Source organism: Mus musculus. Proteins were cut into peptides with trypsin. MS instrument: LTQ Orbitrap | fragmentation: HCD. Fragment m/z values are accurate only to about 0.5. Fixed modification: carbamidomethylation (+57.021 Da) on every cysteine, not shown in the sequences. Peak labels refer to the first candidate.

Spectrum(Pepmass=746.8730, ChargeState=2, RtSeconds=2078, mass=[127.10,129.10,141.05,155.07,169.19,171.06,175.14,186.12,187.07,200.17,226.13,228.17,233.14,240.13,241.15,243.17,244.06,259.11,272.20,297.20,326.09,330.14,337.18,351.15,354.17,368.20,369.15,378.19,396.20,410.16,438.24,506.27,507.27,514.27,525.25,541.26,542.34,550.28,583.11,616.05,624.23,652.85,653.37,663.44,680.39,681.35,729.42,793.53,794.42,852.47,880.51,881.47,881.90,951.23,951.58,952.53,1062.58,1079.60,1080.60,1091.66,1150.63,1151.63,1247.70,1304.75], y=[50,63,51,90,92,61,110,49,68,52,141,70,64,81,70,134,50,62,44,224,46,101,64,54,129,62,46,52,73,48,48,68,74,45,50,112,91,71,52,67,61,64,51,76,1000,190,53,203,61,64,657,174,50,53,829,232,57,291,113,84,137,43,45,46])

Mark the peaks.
[(175.14, "y1 +R"), (680.39, "y6"), (793.53, "y7 +L"), (880.51, "y8 +S"), (951.58, "y9 +A"), (1079.60, "y10 +Q"), (1150.63, "y11 +A"), (1247.70, "y12 +P"), (1304.75, "y13 +G"), (652.85, "y13++"), (542.34, "b6"), (663.44, "y6-NH3"), (1062.58, "y10-NH3"), (171.06, "b2-H2O"), (228.17, "b3-H2O"), (396.20, "b5-H2O"), (525.25, "b6-NH3"), (514.27, "a6"), (681.35, "y6 13C"), (794.42, "y7 13C"), (881.47, "y8 13C"), (952.53, "y9 13C"), (1080.60, "y10 13C"), (1151.63, "y11 13C")]

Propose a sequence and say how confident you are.
* STGPAQASLPSSSFR (confident)

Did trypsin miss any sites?
None present.